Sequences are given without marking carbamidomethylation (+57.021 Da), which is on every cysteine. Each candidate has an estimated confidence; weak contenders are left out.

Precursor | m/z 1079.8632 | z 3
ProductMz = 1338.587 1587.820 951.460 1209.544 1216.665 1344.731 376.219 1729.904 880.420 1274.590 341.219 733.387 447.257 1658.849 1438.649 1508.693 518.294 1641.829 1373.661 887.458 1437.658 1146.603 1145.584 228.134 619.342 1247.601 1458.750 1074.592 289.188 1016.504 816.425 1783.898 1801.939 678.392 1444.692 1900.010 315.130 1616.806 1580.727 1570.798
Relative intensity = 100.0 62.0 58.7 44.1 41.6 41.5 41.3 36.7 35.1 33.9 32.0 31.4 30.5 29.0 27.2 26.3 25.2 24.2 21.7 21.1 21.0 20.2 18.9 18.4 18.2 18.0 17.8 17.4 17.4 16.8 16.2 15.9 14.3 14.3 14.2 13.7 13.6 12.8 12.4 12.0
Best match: NLIVTHPGLEAAQNEAAAVEEEAM[Oxidation]NTAASAAK
ID confidence: 99%
Molecular formula: C135H221N39O51S | Calculated mass: 3236.5619 Da | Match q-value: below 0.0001 | Protein's organism: Sordaria macrospora | Precursor neutral mass: 3236.568 Da | Residues the ladder does not order: N1-L2, V4-H6, P7-E10, N14-E15, A30-K32
Explained peaks: 1338.587 y13, 1587.820 b15, 951.460 y10, 1209.544 y12, 1216.665 b12, 1344.731 b13, 376.219 y4, 1729.904 b17, 880.420 y9, 1274.590 y13-CH4SO, 341.219 b3, 733.387 y8, 447.257 y5, 1658.849 b16, 1438.649 y14 iso1, 1508.693 y15, 518.294 y6, 1641.829 b16-NH3, 1373.661 y14-CH4SO, 887.458 y10-CH4SO, 1437.658 y14, 228.134 b2, 619.342 y7, 1074.592 b10, 289.188 y3, 1016.504 y11-CH4SO, 816.425 y9-CH4SO, 1783.898 b18-NH3, 678.392 b6, 1444.692 y15-CH4SO, 1900.010 b19, 315.130 int. NEA, 1570.798 b15-NH3

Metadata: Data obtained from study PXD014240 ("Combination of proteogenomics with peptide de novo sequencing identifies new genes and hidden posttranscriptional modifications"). The sample is from Sordaria macrospora. Conditions of this sample: strain: R19027 (wild type); genotype: wild type; genome: PRJNA391581; material: mycelium; time: 7 days; medium: BMM liquid medium; method: trypsin digestion, pH 8. Digested with trypsin.